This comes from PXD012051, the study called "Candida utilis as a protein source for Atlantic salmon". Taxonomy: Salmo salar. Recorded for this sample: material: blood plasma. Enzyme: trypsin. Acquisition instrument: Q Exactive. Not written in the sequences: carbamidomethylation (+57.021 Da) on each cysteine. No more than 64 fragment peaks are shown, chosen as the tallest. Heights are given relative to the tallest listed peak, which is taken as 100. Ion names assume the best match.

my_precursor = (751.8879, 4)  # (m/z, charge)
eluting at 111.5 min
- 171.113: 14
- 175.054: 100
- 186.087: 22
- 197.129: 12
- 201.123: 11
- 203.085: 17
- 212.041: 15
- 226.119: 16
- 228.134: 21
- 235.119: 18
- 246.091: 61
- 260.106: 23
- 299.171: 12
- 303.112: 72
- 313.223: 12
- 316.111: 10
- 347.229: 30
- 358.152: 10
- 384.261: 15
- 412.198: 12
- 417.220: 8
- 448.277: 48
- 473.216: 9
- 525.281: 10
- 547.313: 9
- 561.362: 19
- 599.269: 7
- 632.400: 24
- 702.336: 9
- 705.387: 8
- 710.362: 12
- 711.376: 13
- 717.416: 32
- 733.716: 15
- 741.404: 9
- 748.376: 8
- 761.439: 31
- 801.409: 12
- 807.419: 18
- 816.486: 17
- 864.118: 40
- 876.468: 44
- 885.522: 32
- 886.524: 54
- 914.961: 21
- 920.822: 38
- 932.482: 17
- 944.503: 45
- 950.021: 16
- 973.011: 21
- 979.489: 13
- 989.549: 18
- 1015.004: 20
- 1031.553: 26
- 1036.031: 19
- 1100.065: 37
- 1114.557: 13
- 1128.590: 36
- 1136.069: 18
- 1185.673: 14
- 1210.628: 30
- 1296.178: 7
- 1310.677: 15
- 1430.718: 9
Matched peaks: y3 +SIK = 347.229; y4 +T = 448.277; y5 +I = 561.362; y6 +A = 632.400; y7 +E = 761.439; y8 +D = 876.468; y9 +L = 989.549; y12 +GTY = 1310.677; y13++ +V = 705.387; y17++ = 950.021; y18++ +Y = 1031.553; y19+++ +H = 733.716; y20++ +G = 1128.590; b1 +[Carbamyl]-M = 175.054; b2 +A = 246.091; b3 +G = 303.112; b5 +LG = 473.216; b19+++ = 710.362; int. GL = 171.113; int. SI = 201.123; int. GLG = 228.134; int. PH = 235.119; int. AGLG = 299.171; int. DEA = 316.111; int. YGH = 358.152
Possible sequences:
#1 [Carbamyl]-MAGLGLYGHYVRPHVGTYLDEAITSIK | 0.90
Mods: carbamylation on the N-terminus; Theoretical neutral mass: 3003.5277 Da; Cleavages seen: 17 of 26; Neutral mass: 3003.522 Da; Order not fixed by the main ion series: L4-G5, L6-Y7, V11-H14, G16-Y18, S25-K27